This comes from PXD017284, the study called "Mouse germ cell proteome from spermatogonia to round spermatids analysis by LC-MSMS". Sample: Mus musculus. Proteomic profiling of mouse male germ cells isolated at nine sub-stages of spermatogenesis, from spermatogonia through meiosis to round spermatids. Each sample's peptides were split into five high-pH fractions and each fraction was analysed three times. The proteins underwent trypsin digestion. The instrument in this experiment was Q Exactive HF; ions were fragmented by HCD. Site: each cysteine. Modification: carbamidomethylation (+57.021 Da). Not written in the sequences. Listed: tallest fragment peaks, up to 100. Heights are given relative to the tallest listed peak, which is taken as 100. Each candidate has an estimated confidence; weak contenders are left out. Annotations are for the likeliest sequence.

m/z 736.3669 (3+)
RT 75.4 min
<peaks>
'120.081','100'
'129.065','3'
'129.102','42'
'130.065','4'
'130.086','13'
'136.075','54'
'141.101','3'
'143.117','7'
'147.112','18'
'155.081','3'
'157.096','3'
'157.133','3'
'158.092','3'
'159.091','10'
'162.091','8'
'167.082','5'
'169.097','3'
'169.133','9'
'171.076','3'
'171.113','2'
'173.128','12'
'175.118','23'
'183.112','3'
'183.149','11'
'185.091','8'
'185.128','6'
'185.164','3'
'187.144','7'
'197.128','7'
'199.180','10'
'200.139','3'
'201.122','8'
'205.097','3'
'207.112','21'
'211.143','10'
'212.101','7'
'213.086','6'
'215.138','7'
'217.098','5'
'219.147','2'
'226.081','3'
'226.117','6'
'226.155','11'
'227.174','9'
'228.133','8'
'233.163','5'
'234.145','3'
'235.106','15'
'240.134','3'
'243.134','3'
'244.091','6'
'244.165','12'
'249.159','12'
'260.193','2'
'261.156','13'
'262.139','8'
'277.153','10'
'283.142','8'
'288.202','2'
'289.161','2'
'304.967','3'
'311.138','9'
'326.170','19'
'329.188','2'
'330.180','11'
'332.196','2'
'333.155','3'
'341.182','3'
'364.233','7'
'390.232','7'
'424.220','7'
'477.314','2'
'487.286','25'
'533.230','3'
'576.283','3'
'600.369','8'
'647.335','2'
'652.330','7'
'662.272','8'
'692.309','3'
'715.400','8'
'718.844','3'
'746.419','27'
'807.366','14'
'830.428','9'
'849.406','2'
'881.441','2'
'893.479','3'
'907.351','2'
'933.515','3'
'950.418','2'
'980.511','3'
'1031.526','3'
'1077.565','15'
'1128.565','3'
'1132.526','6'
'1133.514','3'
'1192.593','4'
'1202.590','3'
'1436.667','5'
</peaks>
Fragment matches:
- F immonium, 120.081
- y(1)-H2O, 129.102
- y(1)-NH3, 130.086
- Y immonium, 136.075
- y(1), 147.112
- a(2), 207.112
- b(2)-H2O, 217.098
- b(2), 235.106
- y(2), 262.139
- DIP internal, 326.170
- b(3)-H2O, 330.180
- FLA internal, 332.196
- PKD internal, 341.182
- y(3), 390.232
- LYF internal, 424.220
- y(4), 487.286
- y(5), 600.369
- y(6), 715.400
- y(12)++, 718.844
- y(7), 830.428
- y(10), 1202.590
- y(12), 1436.667
Sequence: FSLYFLAYEDKN[+0.9840]DIPKDK
Confidence: 98%
Molecular formula: C104H151N21O32
Calculated monoisotopic mass: 2206.0834 Da
Intensity explained: 45%
Protein match: Lactoylglutathione lyase (Glo1, Q9CPU0)
Protein positions: 68-85
Organism: Mus musculus
Observed mass: 2206.079 Da